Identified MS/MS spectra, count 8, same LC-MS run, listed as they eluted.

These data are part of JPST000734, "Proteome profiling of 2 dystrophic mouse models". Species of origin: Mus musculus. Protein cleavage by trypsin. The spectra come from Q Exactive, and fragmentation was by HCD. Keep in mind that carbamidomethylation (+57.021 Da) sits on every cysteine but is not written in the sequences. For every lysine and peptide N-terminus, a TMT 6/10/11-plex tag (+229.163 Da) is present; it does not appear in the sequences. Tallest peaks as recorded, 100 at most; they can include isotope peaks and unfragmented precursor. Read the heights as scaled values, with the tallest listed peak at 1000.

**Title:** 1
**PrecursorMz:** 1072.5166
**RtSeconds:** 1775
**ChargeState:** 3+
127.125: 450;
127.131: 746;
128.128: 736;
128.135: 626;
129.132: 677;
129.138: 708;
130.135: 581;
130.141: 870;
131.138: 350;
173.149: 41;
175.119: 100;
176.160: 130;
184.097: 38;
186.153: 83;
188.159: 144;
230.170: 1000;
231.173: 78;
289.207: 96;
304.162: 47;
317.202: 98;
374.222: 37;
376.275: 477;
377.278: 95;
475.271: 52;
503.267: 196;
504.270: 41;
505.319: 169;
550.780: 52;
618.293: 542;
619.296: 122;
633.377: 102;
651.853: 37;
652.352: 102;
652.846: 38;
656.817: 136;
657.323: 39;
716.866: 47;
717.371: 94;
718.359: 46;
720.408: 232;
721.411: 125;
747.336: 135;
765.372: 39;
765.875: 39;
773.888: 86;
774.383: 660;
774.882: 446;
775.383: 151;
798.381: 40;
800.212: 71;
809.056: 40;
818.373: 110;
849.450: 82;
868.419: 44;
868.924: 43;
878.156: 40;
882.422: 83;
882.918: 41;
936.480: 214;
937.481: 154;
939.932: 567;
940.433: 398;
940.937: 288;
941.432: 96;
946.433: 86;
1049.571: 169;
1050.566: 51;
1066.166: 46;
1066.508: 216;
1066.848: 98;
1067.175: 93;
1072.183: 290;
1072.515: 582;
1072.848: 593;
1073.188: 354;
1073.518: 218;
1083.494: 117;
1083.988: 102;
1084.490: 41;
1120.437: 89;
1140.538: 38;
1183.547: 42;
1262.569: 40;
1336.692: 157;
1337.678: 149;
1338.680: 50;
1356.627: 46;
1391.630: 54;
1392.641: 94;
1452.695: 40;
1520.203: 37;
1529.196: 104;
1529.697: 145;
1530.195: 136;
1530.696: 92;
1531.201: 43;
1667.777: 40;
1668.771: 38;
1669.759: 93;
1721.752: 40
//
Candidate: SGEN[Deamidated]EAQKEDSEDTGELSESQEK selected as M+1 - 90%
Assigned peaks:
ion	m/z
reporter ion	127.125
reporter ion	127.131
reporter ion	128.128
reporter ion	128.135
reporter ion	129.132
reporter ion	129.138
reporter ion	130.135
reporter ion	130.141
reporter ion	131.138
tag ion	230.170
tag ion M+1	231.173
a1	289.207
b1	317.202
b2	374.222
y1	376.275
y1 M+1	377.278
a3	475.271
b3	503.267
b3 M+1	504.270
y2	505.319
b4	618.293
b4 M+1	619.296
y3	633.377
b8²⁺	652.352
b9²⁺	716.866
b9²⁺ M+1	717.371
y4	720.408
y4 M+1	721.411
b5	747.336
b10-H2O²⁺	765.372
b10-H2O²⁺ M+1	765.875
b10²⁺	774.383
b10²⁺ M+1	774.882
b10²⁺ M+2	775.383
b6	818.373
y5	849.450
b12²⁺	882.422
b12²⁺ M+1	882.918
y6	936.480
y6 M+1	937.481
b13²⁺	939.932
b13²⁺ M+1	940.433
b13²⁺ M+2	940.937
b13²⁺ M+3	941.432
b7	946.433
y7	1049.571
y7 M+1	1050.566
parent-NH3³⁺	1066.508
parent-NH3³⁺ M+1	1066.848
parent-NH3³⁺ M+2	1067.175
parent³⁺	1072.183
parent³⁺ M+1	1072.515
parent³⁺ M+2	1072.848
parent³⁺ M+3	1073.188
b16²⁺	1083.494
b16²⁺ M+1	1083.988
b16²⁺ M+2	1084.490
b18²⁺	1183.547
y13	1667.777
y13 M+1	1668.771

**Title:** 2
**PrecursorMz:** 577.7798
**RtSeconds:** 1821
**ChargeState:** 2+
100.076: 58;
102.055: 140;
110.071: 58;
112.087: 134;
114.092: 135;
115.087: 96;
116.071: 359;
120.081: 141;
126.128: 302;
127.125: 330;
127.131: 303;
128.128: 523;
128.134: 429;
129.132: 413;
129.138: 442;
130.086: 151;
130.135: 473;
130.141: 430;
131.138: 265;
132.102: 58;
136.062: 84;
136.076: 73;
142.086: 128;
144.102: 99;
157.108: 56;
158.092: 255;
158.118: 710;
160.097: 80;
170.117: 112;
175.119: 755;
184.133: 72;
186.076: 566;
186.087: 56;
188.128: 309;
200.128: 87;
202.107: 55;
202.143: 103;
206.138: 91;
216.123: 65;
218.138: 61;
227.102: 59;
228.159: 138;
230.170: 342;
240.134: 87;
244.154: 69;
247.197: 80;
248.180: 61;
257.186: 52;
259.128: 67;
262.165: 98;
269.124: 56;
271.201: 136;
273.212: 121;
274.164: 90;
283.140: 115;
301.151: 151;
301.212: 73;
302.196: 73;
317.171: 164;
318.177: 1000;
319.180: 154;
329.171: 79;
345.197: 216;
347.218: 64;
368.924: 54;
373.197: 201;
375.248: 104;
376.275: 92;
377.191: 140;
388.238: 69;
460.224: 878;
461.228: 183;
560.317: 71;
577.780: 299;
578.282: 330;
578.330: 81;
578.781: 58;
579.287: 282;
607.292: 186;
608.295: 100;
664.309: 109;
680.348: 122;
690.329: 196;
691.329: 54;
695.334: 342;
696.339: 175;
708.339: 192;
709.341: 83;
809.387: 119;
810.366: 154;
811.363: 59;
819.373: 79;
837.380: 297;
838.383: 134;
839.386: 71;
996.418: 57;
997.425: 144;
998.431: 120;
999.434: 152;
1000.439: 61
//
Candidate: DDFTEE[Methyl]R - 90%
Assigned peaks:
ion	m/z
E immonium	102.055
R-NH3 immonium	112.087
F immonium	120.081
reporter ion	126.128
reporter ion	127.125
reporter ion	127.131
reporter ion	128.128
reporter ion	128.134
reporter ion	129.132
reporter ion	129.138
reporter ion	130.135
reporter ion	130.141
reporter ion	131.138
y1-H2O	157.108
y1-NH3	158.092
y1	175.119
tag ion	230.170
y2-NH3	301.151
y2	318.177
y2 M+1	319.180
b1	345.197
b2	460.224
b2 M+1	461.228
parent²⁺	577.780
parent²⁺ M+1	578.282
parent²⁺ M+2	578.781
b3	607.292
b3 M+1	608.295
a4	680.348
b4-H2O	690.329
b4-H2O M+1	691.329
y5	695.334
y5 M+1	696.339
b4	708.339
b4 M+1	709.341
a5	809.387
y6	810.366
y6 M+1	811.363
b5-H2O	819.373
b5	837.380
b5 M+1	838.383
b5 M+2	839.386

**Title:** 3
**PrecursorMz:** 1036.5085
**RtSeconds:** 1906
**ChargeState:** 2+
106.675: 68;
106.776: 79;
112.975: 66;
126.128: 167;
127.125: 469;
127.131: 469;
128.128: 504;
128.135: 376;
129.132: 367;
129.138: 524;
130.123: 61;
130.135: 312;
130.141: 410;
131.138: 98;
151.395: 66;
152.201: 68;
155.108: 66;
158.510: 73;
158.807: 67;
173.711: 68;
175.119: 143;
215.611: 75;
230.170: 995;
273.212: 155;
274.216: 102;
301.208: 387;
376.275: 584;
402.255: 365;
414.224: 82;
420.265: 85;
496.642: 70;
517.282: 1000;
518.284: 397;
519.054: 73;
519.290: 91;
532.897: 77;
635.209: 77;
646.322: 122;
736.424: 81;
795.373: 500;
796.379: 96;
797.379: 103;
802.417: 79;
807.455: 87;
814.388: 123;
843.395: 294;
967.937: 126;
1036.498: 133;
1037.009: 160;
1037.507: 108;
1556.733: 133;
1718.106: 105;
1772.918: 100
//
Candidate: ATN[Deamidated]EVGSDTCACTVK - 99%
Assigned peaks:
ion	m/z
reporter ion	126.128
reporter ion	127.125
reporter ion	127.131
reporter ion	128.128
reporter ion	128.135
reporter ion	129.132
reporter ion	129.138
reporter ion	130.135
reporter ion	130.141
reporter ion	131.138
tag ion	230.170
a1	273.212
b1	301.208
y1	376.275
b2	402.255
b3	517.282
b3 M+1	518.284
b3 M+2	519.290
b4	646.322
y4	736.424
b6	802.417
y5	807.455
parent²⁺	1036.498

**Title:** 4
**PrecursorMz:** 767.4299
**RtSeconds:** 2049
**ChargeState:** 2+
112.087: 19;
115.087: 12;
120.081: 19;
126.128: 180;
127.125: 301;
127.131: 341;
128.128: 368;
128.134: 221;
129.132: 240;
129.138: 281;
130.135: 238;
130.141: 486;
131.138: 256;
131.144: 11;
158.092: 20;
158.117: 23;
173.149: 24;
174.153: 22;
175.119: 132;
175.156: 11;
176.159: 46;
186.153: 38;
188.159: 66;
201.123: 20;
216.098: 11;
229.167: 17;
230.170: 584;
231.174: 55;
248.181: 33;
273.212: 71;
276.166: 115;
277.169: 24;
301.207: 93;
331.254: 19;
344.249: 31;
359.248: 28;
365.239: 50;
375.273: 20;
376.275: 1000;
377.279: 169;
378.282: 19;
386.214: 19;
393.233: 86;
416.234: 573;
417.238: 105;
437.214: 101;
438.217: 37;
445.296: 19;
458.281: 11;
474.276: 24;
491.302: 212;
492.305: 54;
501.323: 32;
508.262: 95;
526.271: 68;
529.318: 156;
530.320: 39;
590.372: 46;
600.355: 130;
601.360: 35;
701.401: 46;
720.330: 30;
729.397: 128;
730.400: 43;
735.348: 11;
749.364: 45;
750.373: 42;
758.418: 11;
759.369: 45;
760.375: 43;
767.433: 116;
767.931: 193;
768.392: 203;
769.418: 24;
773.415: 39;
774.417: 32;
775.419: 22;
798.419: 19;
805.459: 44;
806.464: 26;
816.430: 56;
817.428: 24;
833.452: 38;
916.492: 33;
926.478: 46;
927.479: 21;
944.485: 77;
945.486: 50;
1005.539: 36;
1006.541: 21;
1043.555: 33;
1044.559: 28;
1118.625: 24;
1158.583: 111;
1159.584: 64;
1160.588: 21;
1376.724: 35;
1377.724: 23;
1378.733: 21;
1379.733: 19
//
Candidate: ADIAESQVN[Deamidated]K - 99%
Assigned peaks:
ion	m/z
reporter ion	126.128
reporter ion	127.125
reporter ion	127.131
reporter ion	128.128
reporter ion	128.134
reporter ion	129.132
reporter ion	129.138
reporter ion	130.135
reporter ion	130.141
reporter ion	131.138
reporter ion	131.144
int SQ	216.098
tag ion	230.170
tag ion M+1	231.174
a1	273.212
b1	301.207
y1-NH3	359.248
y1	376.275
y1 M+1	377.279
y1 M+2	378.282
b2	416.234
b2 M+1	417.238
y2-NH3	474.276
y2	491.302
y2 M+1	492.305
a3	501.323
b3	529.318
b3 M+1	530.320
y3	590.372
b4	600.355
b4 M+1	601.360
y4-NH3	701.401
b5	729.397
b5 M+1	730.400
parent-H2O²⁺	758.418
parent²⁺	767.433
parent²⁺ M+1	767.931
b6-H2O	798.419
y5	805.459
y5 M+1	806.464
b6	816.430
b6 M+1	817.428
y6-H2O	916.492
b7-H2O	926.478
b7-H2O M+1	927.479
b7	944.485
b7 M+1	945.486
y7	1005.539
y7 M+1	1006.541
b8	1043.555
b8 M+1	1044.559
y8	1118.625
b9	1158.583
b9 M+1	1159.584
b9 M+2	1160.588

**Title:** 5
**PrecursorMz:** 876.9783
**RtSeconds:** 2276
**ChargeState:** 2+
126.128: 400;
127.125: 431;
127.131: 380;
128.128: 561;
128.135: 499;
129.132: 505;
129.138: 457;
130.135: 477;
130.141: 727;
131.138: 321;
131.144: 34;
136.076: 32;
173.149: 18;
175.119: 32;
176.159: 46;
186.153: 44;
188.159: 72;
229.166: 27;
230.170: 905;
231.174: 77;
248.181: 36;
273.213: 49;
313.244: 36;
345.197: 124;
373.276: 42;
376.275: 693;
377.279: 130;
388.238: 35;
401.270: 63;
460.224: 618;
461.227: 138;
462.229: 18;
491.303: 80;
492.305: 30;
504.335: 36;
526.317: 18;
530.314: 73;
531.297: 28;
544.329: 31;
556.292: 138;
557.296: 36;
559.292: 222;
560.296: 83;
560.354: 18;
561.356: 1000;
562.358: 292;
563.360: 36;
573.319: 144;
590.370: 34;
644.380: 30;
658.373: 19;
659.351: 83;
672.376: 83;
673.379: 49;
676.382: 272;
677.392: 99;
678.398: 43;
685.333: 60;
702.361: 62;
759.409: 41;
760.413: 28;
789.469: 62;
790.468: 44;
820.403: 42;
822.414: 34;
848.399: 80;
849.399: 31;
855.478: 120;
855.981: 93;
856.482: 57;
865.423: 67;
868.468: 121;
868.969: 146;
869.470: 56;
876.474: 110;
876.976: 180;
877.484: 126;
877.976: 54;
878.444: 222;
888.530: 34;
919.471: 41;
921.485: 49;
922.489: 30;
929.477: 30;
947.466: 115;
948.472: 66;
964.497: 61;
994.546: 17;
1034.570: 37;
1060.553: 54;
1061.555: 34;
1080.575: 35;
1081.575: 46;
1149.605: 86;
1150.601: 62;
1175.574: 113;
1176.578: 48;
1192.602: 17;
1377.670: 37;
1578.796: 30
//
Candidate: DDVISSTQSVDK selected as M+1 - 99%
Assigned peaks:
ion	m/z
reporter ion	126.128
reporter ion	127.125
reporter ion	127.131
reporter ion	128.128
reporter ion	128.135
reporter ion	129.132
reporter ion	129.138
reporter ion	130.135
reporter ion	130.141
reporter ion	131.138
reporter ion	131.144
tag ion	230.170
tag ion M+1	231.174
b1	345.197
y1	376.275
y1 M+1	377.279
b2	460.224
b2 M+1	461.227
b2 M+2	462.229
y2	491.303
y2 M+1	492.305
a3	531.297
b3	559.292
b3 M+1	560.296
y3	590.370
a4	644.380
b4	672.376
b4 M+1	673.379
b5	759.409
b5 M+1	760.413
parent²⁺	876.474
parent²⁺ M+1	876.976
parent²⁺ M+2	877.484
b7-H2O	929.477
y8	1080.575
y8 M+1	1081.575

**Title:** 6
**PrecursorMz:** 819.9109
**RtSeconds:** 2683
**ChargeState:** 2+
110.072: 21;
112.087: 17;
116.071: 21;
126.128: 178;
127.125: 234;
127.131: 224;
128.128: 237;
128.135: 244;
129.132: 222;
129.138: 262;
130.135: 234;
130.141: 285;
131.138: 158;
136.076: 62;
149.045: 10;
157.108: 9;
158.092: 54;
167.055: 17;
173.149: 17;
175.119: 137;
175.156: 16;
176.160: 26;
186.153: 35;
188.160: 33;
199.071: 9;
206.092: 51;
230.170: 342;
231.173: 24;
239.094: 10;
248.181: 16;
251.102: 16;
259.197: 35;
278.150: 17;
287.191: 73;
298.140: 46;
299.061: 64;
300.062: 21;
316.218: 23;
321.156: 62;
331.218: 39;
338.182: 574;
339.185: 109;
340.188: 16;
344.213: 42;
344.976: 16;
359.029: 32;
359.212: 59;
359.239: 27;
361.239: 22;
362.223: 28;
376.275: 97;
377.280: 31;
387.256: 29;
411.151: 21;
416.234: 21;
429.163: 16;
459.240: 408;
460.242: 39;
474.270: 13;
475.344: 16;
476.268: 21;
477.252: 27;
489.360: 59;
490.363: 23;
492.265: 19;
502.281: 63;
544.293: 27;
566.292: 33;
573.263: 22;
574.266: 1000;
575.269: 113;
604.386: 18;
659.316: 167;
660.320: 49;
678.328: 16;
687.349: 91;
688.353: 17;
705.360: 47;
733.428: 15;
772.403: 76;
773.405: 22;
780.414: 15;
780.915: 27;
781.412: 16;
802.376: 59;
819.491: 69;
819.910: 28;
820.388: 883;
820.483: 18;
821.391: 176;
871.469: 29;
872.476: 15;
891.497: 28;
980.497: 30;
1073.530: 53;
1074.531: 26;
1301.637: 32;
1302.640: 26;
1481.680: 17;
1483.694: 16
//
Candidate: EGQN[Deamidated]LVSDIDYR - 98%
Assigned peaks:
ion	m/z
R-NH3 immonium	112.087
reporter ion	126.128
reporter ion	127.125
reporter ion	127.131
reporter ion	128.128
reporter ion	128.135
reporter ion	129.132
reporter ion	129.138
reporter ion	130.135
reporter ion	130.141
reporter ion	131.138
Y immonium	136.076
y1-H2O	157.108
y1-NH3	158.092
y1	175.119
tag ion	230.170
tag ion M+1	231.173
y2-NH3	321.156
a1	331.218
y2	338.182
y2 M+1	339.185
y2 M+2	340.188
b1	359.212
b2	416.234
b3	544.293
y4	566.292
b4	659.316
b4 M+1	660.320
b5	772.403
b5 M+1	773.405
parent²⁺	819.910
b6	871.469
b6 M+1	872.476
y8	980.497
b8	1073.530
b8 M+1	1074.531
b10	1301.637
b10 M+1	1302.640

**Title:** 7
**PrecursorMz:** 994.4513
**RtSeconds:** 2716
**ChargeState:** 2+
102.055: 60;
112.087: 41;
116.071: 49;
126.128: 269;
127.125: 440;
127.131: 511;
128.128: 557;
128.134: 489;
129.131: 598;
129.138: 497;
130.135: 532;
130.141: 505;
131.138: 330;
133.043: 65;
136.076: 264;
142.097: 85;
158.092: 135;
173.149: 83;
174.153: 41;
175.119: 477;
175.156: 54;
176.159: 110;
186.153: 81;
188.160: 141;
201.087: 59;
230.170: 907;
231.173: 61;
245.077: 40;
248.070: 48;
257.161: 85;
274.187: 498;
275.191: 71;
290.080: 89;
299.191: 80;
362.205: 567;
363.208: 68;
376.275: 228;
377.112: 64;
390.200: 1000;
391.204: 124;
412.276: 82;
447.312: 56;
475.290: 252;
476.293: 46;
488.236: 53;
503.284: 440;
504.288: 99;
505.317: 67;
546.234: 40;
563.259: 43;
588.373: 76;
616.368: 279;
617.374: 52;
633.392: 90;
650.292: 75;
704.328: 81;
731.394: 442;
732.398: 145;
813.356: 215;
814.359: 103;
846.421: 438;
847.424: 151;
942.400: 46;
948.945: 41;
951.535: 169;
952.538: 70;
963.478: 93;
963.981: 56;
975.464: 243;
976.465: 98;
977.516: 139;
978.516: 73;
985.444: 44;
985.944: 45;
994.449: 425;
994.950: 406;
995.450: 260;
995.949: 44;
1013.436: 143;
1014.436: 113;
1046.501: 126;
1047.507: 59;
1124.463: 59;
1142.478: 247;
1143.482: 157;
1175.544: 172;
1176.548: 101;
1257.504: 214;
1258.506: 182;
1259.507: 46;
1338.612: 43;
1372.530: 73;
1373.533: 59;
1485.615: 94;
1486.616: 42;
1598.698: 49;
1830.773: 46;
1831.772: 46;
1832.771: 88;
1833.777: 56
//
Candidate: CLLN[Deamidated]DEAEYSCEVR - 99%
Assigned peaks:
ion	m/z
E immonium	102.055
R-NH3 immonium	112.087
reporter ion	126.128
reporter ion	127.125
reporter ion	127.131
reporter ion	128.128
reporter ion	128.134
reporter ion	129.131
reporter ion	129.138
reporter ion	130.135
reporter ion	130.141
reporter ion	131.138
C(cam) immonium	133.043
Y immonium	136.076
y1-NH3	158.092
y1	175.119
int EA	201.087
tag ion	230.170
tag ion M+1	231.173
int DE	245.077
int SC	248.070
y2-NH3	257.161
y2	274.187
y2 M+1	275.191
int CE	290.080
a1	362.205
a1 M+1	363.208
int SCE	377.112
b1	390.200
b1 M+1	391.204
a2	475.290
a2 M+1	476.293
b2	503.284
b2 M+1	504.288
y4-NH3	546.234
y4	563.259
a3	588.373
b3	616.368
b3 M+1	617.374
y5	650.292
b4	731.394
b4 M+1	732.398
y6	813.356
y6 M+1	814.359
b5	846.421
b5 M+1	847.424
y7	942.400
b6	975.464
b6 M+1	976.465
parent-H2O²⁺	985.444
parent-H2O²⁺ M+1	985.944
parent²⁺	994.449
parent²⁺ M+1	994.950
parent²⁺ M+2	995.450
parent²⁺ M+3	995.949
y8	1013.436
y8 M+1	1014.436
b7	1046.501
b7 M+1	1047.507
y9-H2O	1124.463
y9	1142.478
y9 M+1	1143.482
b8	1175.544
b8 M+1	1176.548
y10	1257.504
y10 M+1	1258.506
y10 M+2	1259.507
b9	1338.612
y11	1372.530
y11 M+1	1373.533
y12	1485.615
y12 M+1	1486.616
y13	1598.698

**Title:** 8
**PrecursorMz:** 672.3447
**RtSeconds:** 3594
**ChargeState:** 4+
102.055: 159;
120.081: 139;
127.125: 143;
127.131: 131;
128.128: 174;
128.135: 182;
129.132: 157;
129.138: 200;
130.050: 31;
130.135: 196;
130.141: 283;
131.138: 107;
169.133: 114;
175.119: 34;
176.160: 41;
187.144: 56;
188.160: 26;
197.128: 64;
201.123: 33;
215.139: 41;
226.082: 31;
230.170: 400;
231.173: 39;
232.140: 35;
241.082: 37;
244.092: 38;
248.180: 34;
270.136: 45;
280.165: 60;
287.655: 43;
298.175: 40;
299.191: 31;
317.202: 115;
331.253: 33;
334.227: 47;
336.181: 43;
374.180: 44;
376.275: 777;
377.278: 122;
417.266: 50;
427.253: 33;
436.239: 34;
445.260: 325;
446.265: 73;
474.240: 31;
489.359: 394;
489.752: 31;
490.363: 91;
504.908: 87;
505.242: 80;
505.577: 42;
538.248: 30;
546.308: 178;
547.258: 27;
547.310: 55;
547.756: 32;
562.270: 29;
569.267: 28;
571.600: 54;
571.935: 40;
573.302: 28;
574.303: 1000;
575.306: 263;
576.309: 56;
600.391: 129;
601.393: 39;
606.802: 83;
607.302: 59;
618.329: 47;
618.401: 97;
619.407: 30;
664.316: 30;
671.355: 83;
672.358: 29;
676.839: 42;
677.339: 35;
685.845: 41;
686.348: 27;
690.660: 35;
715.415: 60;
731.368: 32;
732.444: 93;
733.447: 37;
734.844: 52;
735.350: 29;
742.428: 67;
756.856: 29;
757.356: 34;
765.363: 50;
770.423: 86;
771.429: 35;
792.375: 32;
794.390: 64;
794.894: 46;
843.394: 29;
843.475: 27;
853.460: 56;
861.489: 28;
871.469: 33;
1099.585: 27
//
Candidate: SQEPVTLDFLDAELENEIK + a calcium ion in place of two protons (+37.947 Da) (site open) - 90%
Assigned peaks:
ion	m/z
E immonium	102.055
F immonium	120.081
reporter ion	127.125
reporter ion	127.131
reporter ion	128.128
reporter ion	128.135
reporter ion	129.132
reporter ion	129.138
reporter ion	130.135
reporter ion	130.141
reporter ion	131.138
int PV-CO	169.133
int TL-CO	187.144
int PV	197.128
int VT	201.123
int TL	215.139
int EN-H2O	226.082
tag ion	230.170
tag ion M+1	231.173
int EN	244.092
int PVT-H2O	280.165
int PVT	298.175
b1	317.202
y1	376.275
y1 M+1	377.278
a2	417.266
b2-H2O	427.253
b2	445.260
b2 M+1	446.265
y2	489.359
y2 M+1	490.363
a3	546.308
a3 M+1	547.310
b3	574.303
b3 M+1	575.306
b3 M+2	576.309
y3-H2O	600.391
y3-H2O M+1	601.393
y3	618.401
y3 M+1	619.407
y9²⁺	664.316
y4-NH3	715.415
y4	732.444
y4 M+1	733.447
a5	742.428
b5	770.423
b5 M+1	771.429
y11²⁺	794.390
y11²⁺ M+1	794.894
y12-NH3²⁺	843.394
y5-H2O	843.475
b6-H2O	853.460
y5	861.489
b6	871.469
b8	1099.585